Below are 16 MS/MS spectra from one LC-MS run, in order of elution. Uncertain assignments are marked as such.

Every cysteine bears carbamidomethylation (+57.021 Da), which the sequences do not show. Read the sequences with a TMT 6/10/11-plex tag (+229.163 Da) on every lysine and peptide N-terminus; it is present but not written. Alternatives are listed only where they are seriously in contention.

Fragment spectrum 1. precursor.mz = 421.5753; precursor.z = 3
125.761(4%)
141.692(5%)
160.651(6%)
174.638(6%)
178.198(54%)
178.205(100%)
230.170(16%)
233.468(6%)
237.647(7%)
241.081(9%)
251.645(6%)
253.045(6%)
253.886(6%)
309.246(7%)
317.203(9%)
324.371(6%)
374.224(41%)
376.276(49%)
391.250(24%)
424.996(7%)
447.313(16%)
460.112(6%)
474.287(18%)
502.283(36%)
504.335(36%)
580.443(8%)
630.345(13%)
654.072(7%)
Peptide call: SGQQEGAK
Confidence: very high, 99%
Modifications: only the fixed ones | Chemical formula: C47[13C]8H93N13[15N]2O18 | Calculated monoisotopic mass: 1261.7032 Da | Precursor error: +0.7 ppm | Backbone bonds with an ion: 7 of 7
Fragment matches:
230.170 → cleaved tag
317.203 → b1
374.224 → b2
376.276 → y1
447.313 → y2
474.287 → a3
502.283 → b3
504.335 → y3
630.345 → b4

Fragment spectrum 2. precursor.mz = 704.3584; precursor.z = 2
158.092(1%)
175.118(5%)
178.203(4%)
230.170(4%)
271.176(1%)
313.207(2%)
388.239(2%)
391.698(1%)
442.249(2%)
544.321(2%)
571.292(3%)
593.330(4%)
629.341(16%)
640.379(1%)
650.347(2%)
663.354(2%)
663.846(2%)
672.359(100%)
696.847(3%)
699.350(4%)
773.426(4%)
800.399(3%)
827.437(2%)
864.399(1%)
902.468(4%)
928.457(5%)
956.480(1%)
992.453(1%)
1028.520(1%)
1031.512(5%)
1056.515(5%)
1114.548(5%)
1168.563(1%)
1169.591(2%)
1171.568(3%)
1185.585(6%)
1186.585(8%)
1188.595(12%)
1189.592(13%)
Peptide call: M(+15.99)EEQTQQIR
Confidence: high, 90%
Modifications: oxidation on M1 | Chemical formula: C54[13C]4H99N16[15N]O21S | Calculated monoisotopic mass: 1406.7027 Da | Precursor error: -0.3 ppm | Backbone bonds with an ion: 6 of 8
Fragment matches:
158.092 → y1-17
175.118 → y1
230.170 → cleaved tag
271.176 → y2-17
442.249 → b2-64
544.321 → y4
571.292 → b3-64
672.359 → parent-64^2
699.350 → b4-64
773.426 → y6
800.399 → b5-64
864.399 → b5
902.468 → y7
928.457 → b6-64
992.453 → b6
1031.512 → y8
1056.515 → b7-64
1169.591 → b8-64

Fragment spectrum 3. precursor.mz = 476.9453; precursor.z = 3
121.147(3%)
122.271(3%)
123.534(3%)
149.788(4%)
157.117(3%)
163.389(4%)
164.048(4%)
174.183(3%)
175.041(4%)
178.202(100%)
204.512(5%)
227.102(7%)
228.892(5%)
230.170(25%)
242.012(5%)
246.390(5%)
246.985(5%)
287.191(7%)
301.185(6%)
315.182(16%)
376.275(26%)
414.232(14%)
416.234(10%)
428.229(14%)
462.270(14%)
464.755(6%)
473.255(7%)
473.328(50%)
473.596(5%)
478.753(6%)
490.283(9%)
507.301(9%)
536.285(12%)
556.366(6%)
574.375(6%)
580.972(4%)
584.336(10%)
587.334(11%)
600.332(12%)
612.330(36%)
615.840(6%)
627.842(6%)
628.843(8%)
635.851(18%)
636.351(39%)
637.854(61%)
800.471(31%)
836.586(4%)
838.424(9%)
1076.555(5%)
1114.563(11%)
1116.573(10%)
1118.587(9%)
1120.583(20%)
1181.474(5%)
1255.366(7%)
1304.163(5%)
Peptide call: GEGRPETPK
Confidence: very high, 99%
Modifications: only the fixed ones | Chemical formula: C56[13C]8H107N15[15N]2O19 | Calculated monoisotopic mass: 1427.8138 Da | Precursor error: +0.2 ppm | Backbone bonds with an ion: 7 of 8
Fragment matches:
230.170 → cleaved tag
287.191 → b1
315.182 → b4^2
376.275 → y1
416.234 → b2
428.229 → b6^2
473.255 → b3
473.328 → y2
478.753 → b7^2
507.301 → y7^2
556.366 → y3-18
574.375 → y3
612.330 → b4-17
800.471 → y5
838.424 → b6-17

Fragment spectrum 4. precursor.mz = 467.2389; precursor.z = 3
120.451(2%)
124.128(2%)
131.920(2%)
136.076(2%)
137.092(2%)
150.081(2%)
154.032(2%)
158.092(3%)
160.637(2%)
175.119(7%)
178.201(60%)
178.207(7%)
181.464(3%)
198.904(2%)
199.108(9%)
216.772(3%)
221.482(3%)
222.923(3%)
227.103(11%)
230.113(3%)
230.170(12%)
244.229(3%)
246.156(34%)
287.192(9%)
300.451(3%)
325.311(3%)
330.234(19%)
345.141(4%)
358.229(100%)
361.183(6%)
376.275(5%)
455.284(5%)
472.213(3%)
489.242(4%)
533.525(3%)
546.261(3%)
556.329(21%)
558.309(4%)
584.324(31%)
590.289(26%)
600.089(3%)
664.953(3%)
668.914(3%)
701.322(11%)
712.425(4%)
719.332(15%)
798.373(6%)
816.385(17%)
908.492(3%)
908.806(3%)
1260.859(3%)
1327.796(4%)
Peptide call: GAPEPETQDAR
Confidence: very high, 99%
Modifications: only the fixed ones | Chemical formula: C55[13C]4H95N16[15N]O22 | Calculated monoisotopic mass: 1398.6942 Da | Precursor error: +0.5 ppm | Backbone bonds with an ion: 10 of 10
Fragment matches:
158.092 → y1-17
175.119 → y1
199.108 → PE-28 internal
227.103 → PE internal
230.113 → TQ internal
230.170 → cleaved tag
246.156 → y2
287.192 → b1
330.234 → a2
345.141 → TQD internal
358.229 → b2
361.183 → y3
455.284 → b3
472.213 → y4-17
489.242 → y4
556.329 → a4
584.324 → b4
590.289 → y5
701.322 → y6-18
719.332 → y6
798.373 → y7-18
816.385 → y7

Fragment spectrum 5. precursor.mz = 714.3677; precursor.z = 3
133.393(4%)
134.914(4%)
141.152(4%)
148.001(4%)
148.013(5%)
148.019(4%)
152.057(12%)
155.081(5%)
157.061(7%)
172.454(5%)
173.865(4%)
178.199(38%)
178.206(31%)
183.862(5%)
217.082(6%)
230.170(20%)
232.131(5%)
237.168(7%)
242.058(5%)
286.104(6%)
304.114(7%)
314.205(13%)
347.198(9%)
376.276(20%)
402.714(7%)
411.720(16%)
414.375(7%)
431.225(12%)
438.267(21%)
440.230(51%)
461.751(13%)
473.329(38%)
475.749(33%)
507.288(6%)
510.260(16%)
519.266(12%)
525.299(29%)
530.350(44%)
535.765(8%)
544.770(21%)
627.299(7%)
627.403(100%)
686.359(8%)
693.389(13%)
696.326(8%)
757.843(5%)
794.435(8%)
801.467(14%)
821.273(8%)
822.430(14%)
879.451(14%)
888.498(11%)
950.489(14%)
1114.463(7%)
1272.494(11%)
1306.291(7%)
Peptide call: AHSPAEGASSESSSPGPK
Confidence: very high, 99%
Modifications: only the fixed ones | Chemical formula: C84[13C]8H147N23[15N]2O33 | Calculated monoisotopic mass: 2140.0802 Da | Precursor error: +0.5 ppm | Backbone bonds with an ion: 13 of 17
Fragment matches:
155.081 → PG internal
217.082 → SE internal
230.170 → cleaved tag
237.168 → y2^2
286.104 → SSE-18 internal
304.114 → SSE internal
314.205 → y4^2
347.198 → b5^2
376.276 → y1
402.714 → b6-18^2
411.720 → b6^2
431.225 → b7-18^2
438.267 → b2
440.230 → b7^2
473.329 → y2
475.749 → b8^2
507.288 → b3-18
510.260 → b9-18^2
519.266 → b9^2
525.299 → b3
530.350 → y3
627.299 → b11^2
627.403 → y4
693.389 → b5
757.843 → b14^2
794.435 → a6
801.467 → y6
822.430 → b6
879.451 → b7
888.498 → y7
950.489 → b8

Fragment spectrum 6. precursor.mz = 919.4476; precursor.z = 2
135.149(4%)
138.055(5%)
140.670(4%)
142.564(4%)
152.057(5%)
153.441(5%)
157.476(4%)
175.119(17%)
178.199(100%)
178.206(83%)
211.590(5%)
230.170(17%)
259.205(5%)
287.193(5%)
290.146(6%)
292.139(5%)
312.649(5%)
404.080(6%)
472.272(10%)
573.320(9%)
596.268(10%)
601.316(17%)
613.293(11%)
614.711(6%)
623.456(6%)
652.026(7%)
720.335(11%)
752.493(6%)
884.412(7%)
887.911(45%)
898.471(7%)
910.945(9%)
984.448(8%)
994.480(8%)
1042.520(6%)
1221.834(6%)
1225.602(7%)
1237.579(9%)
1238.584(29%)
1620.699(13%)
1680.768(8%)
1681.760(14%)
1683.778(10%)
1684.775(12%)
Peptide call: GGQEPAGAGSPSPPEDR
Confidence: high, 90%
Modifications: only the fixed ones | Chemical formula: C73[13C]4H121N22[15N]O29 | Calculated monoisotopic mass: 1836.8805 Da | Precursor error: +0.1 ppm | Backbone bonds with an ion: 7 of 16
Fragment matches:
175.119 → y1
230.170 → cleaved tag
287.193 → b1
290.146 → y2
472.272 → b3
573.320 → a4
596.268 → y5-17
601.316 → b4
613.293 → y5
884.412 → y8
1225.602 → b12
1237.579 → y13

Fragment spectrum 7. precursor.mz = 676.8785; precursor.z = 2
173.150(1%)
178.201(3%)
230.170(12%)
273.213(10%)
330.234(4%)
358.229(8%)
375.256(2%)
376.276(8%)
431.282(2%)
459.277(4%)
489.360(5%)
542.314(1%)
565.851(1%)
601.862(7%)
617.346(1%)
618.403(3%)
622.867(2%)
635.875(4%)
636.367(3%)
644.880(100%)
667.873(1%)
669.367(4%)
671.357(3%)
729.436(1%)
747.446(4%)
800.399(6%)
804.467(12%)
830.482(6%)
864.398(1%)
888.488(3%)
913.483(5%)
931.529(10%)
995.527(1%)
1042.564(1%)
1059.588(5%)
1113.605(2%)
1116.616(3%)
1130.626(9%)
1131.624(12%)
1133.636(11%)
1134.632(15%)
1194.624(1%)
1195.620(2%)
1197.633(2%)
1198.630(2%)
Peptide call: QTM(+15.99)EELK
Confidence: high, 90%
Modifications: oxidation on M3 | Chemical formula: C52[13C]8H103N11[15N]2O19S | Calculated monoisotopic mass: 1351.7423 Da | Precursor error: +0.1 ppm | Backbone bonds with an ion: 6 of 6
Fragment matches:
230.170 → cleaved tag
330.234 → a1
358.229 → b1
376.276 → y1
431.282 → a2
459.277 → b2
489.360 → y2
542.314 → b3-64
618.403 → y3
644.880 → parent-64^2
667.873 → parent-18^2
671.357 → b4-64
729.436 → y4-18
747.446 → y4
800.399 → b5-64
830.482 → y5-64
864.398 → b5
913.483 → b6-64
931.529 → y6-64
995.527 → y6

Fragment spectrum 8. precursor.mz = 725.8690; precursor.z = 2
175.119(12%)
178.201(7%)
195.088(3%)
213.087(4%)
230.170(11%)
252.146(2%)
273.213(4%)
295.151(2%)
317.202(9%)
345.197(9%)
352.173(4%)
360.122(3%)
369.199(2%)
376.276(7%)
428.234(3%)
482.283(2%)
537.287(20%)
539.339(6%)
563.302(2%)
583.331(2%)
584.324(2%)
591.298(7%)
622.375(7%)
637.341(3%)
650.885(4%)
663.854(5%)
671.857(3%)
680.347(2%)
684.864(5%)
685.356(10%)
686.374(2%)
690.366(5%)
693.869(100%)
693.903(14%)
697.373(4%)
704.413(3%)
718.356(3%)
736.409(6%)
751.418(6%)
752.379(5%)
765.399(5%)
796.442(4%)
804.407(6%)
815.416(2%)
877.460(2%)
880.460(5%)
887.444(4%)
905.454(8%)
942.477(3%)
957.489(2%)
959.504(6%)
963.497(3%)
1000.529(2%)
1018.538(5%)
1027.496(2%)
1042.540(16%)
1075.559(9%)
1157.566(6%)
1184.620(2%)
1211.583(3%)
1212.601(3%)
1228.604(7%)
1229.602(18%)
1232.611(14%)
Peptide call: DM(+15.99)YVNTIGHR
Confidence: high, 90%
Modifications: oxidation on M2 | Chemical formula: C59[13C]4H100N17[15N]O19S | Calculated monoisotopic mass: 1449.7237 Da | Precursor error: -0.2 ppm | Backbone bonds with an ion: 8 of 9
Fragment matches:
175.119 → y1
230.170 → cleaved tag
295.151 → y2-17
317.202 → a1
345.197 → b1
352.173 → y3-17
369.199 → y3
428.234 → b2-64
482.283 → y4
583.331 → y5
591.298 → b3-64
680.347 → y6-17
690.366 → b4-64
693.869 → parent-64^2
697.373 → y6
796.442 → y7
804.407 → b5-64
905.454 → b6-64
942.477 → y8-17
959.504 → y8
1018.538 → b7-64
1042.540 → y9-64
1075.559 → b8-64

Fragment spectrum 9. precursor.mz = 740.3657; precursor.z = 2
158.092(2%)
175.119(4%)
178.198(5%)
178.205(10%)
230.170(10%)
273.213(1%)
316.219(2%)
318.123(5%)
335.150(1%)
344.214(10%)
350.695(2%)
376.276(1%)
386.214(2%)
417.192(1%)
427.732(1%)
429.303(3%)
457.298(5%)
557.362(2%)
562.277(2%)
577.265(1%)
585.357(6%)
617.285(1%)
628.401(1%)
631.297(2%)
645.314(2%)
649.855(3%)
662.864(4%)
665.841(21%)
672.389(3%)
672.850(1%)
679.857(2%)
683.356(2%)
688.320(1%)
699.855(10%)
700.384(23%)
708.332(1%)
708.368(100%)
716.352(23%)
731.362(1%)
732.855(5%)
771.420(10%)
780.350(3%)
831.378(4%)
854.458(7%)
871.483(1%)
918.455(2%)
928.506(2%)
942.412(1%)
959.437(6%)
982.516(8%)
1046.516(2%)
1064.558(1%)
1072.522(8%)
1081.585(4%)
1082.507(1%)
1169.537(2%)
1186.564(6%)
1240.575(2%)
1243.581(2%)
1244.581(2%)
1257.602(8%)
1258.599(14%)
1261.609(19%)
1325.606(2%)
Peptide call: NLQDAM(+15.99)QVCR
Confidence: very high, 99%
Modifications: oxidation on M6 | Chemical formula: C56[13C]4H103N18[15N]O20S2 | Calculated monoisotopic mass: 1478.7173 Da | Precursor error: -0.3 ppm | Backbone bonds with an ion: 9 of 9
Fragment matches:
158.092 → y1-17
175.119 → y1
230.170 → cleaved tag
316.219 → a1
318.123 → y2-17
335.150 → y2
344.214 → b1
417.192 → y3-17
429.303 → a2
457.298 → b2
557.362 → a3
562.277 → y4
585.357 → b3
645.314 → y5-64
672.389 → a4
683.356 → b4-17
700.384 → b4
708.368 → parent-64^2
716.352 → y6-64
731.362 → parent-18^2
771.420 → b5
780.350 → y6
831.378 → y7-64
854.458 → b6-64
918.455 → b6
959.437 → y8-64
982.516 → b7-64
1046.516 → b7
1072.522 → y9-64
1081.585 → b8-64

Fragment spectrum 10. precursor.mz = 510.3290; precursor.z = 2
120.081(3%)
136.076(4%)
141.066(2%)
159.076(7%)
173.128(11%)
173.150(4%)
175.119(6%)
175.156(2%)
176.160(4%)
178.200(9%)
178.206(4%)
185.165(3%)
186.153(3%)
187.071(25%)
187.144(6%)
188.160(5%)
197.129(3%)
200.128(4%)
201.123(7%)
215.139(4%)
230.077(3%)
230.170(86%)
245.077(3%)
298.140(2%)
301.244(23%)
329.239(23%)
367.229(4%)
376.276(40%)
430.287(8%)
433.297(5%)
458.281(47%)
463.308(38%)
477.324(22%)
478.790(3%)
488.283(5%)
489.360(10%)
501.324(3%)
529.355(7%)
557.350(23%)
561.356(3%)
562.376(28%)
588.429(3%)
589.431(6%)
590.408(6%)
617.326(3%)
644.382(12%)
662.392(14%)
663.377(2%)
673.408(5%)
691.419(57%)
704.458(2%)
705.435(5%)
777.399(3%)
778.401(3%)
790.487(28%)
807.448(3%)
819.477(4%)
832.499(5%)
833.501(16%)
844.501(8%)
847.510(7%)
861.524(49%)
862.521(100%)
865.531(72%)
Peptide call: no peptide assigned

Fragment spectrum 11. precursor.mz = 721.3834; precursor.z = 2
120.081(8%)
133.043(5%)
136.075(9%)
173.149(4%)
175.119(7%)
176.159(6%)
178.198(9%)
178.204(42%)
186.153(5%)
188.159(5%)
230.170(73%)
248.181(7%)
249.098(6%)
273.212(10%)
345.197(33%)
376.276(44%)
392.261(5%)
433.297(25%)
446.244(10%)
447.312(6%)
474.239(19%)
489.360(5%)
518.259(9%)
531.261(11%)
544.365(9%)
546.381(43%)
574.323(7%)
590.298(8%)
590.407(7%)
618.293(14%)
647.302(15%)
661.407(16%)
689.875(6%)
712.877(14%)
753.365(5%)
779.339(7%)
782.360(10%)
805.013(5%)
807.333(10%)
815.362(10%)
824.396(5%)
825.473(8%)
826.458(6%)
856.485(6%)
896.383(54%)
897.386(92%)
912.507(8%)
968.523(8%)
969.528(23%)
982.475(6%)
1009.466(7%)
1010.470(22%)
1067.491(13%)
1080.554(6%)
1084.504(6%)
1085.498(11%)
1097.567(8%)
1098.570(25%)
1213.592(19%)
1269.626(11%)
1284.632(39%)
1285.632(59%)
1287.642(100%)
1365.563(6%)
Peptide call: DEGSYDLGK
Confidence: very high, 99%
Modifications: only the fixed ones | Chemical formula: C57[13C]8H102N12[15N]2O22 | Calculated monoisotopic mass: 1440.7502 Da | Precursor error: +1.4 ppm | Backbone bonds with an ion: 8 of 8
Fragment matches:
136.075 → imm Y
230.170 → cleaved tag
345.197 → b1
376.276 → y1
433.297 → y2
446.244 → a2
474.239 → b2
531.261 → b3
546.381 → y3
590.298 → a4
618.293 → b4
661.407 → y4
896.383 → b6
968.523 → y7
1009.466 → b7
1097.567 → y8

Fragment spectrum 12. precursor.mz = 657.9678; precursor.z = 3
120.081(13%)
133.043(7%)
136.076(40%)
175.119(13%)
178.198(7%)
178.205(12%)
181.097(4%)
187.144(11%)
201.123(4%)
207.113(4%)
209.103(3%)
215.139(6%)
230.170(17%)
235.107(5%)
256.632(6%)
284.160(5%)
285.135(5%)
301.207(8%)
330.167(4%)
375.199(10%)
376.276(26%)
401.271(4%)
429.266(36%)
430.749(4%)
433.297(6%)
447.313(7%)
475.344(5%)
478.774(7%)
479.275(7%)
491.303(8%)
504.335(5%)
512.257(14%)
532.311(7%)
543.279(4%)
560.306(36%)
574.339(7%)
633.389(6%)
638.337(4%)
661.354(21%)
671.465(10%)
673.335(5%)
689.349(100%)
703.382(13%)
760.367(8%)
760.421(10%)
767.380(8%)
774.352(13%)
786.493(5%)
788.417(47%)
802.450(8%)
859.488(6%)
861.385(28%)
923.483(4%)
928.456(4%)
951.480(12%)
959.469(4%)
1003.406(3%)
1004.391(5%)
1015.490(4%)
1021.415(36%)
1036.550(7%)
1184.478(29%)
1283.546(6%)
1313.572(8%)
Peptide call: AQMEVYCSDFHAER
Confidence: very high, 99%
Modifications: only the fixed ones | Chemical formula: C81[13C]4H127N22[15N]O27S2 | Calculated monoisotopic mass: 1970.8818 Da | Precursor error: -0.1 ppm | Backbone bonds with an ion: 12 of 13
Fragment matches:
120.081 → imm F
133.043 → imm C(cam)
136.076 → imm Y
175.119 → y1
209.103 → HA internal
230.170 → cleaved tag
256.632 → y4^2
285.135 → FH internal
301.207 → b1
330.167 → y5^2
375.199 → y3
401.271 → a2
429.266 → b2
512.257 → y4
532.311 → a3
543.279 → b3-17
560.306 → b3
661.354 → a4
689.349 → b4
760.421 → a5
774.352 → y6
788.417 → b5
861.385 → y7
923.483 → a6
951.480 → b6
1003.406 → y8-18
1004.391 → y8-17
1021.415 → y8
1184.478 → y9
1283.546 → y10
1313.572 → b9

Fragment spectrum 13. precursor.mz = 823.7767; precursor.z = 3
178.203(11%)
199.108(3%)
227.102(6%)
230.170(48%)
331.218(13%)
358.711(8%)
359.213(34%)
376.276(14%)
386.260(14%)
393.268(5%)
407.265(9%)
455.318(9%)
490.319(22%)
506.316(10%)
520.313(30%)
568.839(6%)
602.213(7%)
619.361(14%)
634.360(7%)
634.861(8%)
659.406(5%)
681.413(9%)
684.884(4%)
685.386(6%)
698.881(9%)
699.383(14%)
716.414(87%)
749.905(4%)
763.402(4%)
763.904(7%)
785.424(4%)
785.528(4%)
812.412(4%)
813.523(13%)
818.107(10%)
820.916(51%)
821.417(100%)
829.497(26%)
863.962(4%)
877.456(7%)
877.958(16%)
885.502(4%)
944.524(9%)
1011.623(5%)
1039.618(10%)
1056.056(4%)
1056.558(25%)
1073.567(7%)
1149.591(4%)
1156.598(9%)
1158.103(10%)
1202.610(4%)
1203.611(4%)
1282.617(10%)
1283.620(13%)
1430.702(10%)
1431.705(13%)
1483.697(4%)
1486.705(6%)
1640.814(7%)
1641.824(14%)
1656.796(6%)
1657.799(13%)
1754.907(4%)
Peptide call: EPKPEPMEEDLPENK
Confidence: very high, 99%
Modifications: only the fixed ones | Chemical formula: C100[13C]12H180N21[15N]3O35S | Calculated monoisotopic mass: 2468.3077 Da | Precursor error: +0.2 ppm | Backbone bonds with an ion: 12 of 14
Fragment matches:
199.108 → PE-28 internal
227.102 → PE internal
230.170 → cleaved tag
331.218 → a1
358.711 → y4^2
359.213 → b1
376.276 → y1
407.265 → b3^2
455.318 → PK internal
490.319 → y2
520.313 → b5^2
568.839 → b6^2
602.213 → PMEED internal
619.361 → y3
634.360 → b7^2
634.861 → b7^2 iso1
681.413 → PKPE internal
698.881 → b8^2
699.383 → y4-17
716.414 → y4
763.402 → b9^2
763.904 → b9^2 iso1
785.528 → a3
813.523 → b3
818.107 → parent-17^3
820.916 → b10^2
821.417 → b10^2 iso1
829.497 → y5
877.456 → b11^2
944.524 → y6
1011.623 → a5
1039.618 → b5
1056.056 → y14^2
1073.567 → y7
1202.610 → y8
1203.611 → y8 iso1
1430.702 → y10
1431.705 → y10 iso1
1640.814 → b10
1641.824 → b10 iso1
1656.796 → y12

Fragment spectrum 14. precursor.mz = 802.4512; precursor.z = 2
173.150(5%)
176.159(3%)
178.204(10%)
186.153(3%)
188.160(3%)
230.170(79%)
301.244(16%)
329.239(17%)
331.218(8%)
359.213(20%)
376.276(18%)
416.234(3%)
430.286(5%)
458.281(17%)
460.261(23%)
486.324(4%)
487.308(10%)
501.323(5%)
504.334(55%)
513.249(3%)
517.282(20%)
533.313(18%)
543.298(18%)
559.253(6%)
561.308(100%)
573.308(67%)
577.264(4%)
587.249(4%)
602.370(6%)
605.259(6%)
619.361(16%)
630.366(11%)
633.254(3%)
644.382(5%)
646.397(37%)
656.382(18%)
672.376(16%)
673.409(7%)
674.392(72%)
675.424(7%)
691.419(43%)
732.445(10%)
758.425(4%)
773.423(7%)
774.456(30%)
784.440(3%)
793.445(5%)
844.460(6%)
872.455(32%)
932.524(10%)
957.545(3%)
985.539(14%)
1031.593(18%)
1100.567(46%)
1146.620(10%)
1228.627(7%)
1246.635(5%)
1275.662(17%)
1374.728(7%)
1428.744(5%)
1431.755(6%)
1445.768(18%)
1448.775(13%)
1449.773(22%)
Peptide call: VEDVEALDQK
Confidence: very high, 99%
Modifications: only the fixed ones | Chemical formula: C64[13C]8H120N14[15N]2O24 | Calculated monoisotopic mass: 1602.8870 Da | Precursor error: +0.5 ppm | Backbone bonds with an ion: 8 of 9
Fragment matches:
230.170 → cleaved tag
301.244 → a1
329.239 → b1
376.276 → y1
430.286 → a2
458.281 → b2
486.324 → y2-18
487.308 → y2-17
504.334 → y2
573.308 → b3
619.361 → y3
644.382 → a4
672.376 → b4
732.445 → y4
793.445 → parent-18^2
844.460 → a6
872.455 → b6
932.524 → y6
957.545 → a7
985.539 → b7
1031.593 → y7
1100.567 → b8
1146.620 → y8
1228.627 → b9
1275.662 → y9

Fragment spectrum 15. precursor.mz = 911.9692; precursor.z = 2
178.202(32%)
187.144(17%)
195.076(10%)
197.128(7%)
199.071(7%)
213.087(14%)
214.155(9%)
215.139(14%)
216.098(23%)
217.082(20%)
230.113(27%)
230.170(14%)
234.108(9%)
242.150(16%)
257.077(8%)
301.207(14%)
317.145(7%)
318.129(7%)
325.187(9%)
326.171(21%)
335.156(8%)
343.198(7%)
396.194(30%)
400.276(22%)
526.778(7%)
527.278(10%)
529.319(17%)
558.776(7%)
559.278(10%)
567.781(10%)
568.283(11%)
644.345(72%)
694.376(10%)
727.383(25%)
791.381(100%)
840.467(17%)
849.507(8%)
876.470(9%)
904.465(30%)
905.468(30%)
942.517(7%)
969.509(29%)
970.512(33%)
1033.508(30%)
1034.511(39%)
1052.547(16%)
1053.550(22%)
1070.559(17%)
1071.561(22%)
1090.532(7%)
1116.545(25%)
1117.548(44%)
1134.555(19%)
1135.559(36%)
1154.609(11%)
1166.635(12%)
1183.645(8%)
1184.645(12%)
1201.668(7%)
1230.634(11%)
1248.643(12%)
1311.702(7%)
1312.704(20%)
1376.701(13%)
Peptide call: AVEDM(+15.99)LETLQITQS
Confidence: very high, 99%
Modifications: oxidation on M5 | Chemical formula: C74[13C]4H132N17[15N]O29S | Calculated monoisotopic mass: 1821.9233 Da | Precursor error: +0.3 ppm | Backbone bonds with an ion: 10 of 13
Fragment matches:
216.098 → y2-18
217.082 → y2-17
230.170 → cleaved tag
234.108 → y2
301.207 → b1
317.145 → y3-18
318.129 → y3-17
325.187 → TLQ-18 internal
335.156 → y3
343.198 → TLQ internal
400.276 → b2
529.319 → b3
644.345 → b4
727.383 → b5-64
791.381 → b5
840.467 → b6-64
876.470 → a6
904.465 → b6
905.468 → b6 iso1
969.509 → b7-64
970.512 → b7-64 iso1
1033.508 → b7
1070.559 → b8-64
1071.561 → b8-64 iso1
1116.545 → b8-18
1134.555 → b8
1183.645 → b9-64
1311.702 → b10-64

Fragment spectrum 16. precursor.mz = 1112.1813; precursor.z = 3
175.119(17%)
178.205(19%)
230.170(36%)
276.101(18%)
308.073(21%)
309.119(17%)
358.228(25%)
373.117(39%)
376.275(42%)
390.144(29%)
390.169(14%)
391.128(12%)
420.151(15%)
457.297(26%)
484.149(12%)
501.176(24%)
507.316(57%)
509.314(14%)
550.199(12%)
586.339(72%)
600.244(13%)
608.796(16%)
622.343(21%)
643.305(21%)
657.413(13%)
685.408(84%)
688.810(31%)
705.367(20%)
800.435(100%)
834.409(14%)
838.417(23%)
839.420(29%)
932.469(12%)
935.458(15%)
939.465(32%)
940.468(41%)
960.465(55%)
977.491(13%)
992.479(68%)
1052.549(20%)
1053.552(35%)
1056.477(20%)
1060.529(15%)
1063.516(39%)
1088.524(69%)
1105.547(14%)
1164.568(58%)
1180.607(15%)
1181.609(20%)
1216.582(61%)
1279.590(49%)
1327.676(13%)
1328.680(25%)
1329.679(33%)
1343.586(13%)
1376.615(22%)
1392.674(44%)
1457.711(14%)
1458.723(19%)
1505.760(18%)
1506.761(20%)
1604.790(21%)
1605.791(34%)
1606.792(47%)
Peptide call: QVEVDCQQCM(+15.99)LEILDTAGTEQFTAM(+15.99)R
Confidence: high, 90%
Modifications: oxidation on M10 and oxidation on M25 | Chemical formula: C134[13C]4H225N36[15N]O50S4 | Calculated monoisotopic mass: 3333.5188 Da | Precursor error: +1.0 ppm | Backbone bonds with an ion: 12 of 25
Fragment matches:
175.119 → y1
230.170 → cleaved tag
358.228 → b1
390.169 → M(+15.99)LE internal
457.297 → b2
550.199 → CM(+15.99)LE internal
586.339 → b3
657.413 → a4
685.408 → b4
705.367 → y6-64
800.435 → b5
834.409 → y7-64
932.469 → a6
935.458 → y8-64
960.465 → b6
992.479 → y9-64
1056.477 → y9
1060.529 → a7
1063.516 → y10-64
1088.524 → b7
1164.568 → y11-64
1216.582 → b8
1279.590 → y12-64
1343.586 → y12
1376.615 → b9
1392.674 → y13-64
1505.760 → y14-64
1506.761 → y14-64 iso1

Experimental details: This one is from Mus musculus. Conditions of this sample: run type: fraction series; material: liver; genotype: Hlcs floxed; time: 24 h fasted; tmt mix: eGFP-injected control and iCre-injected Hlcs liver knockout; fraction: 20. Digestion enzyme: trypsin. Acquired on Orbitrap Fusion Lumos with HCD.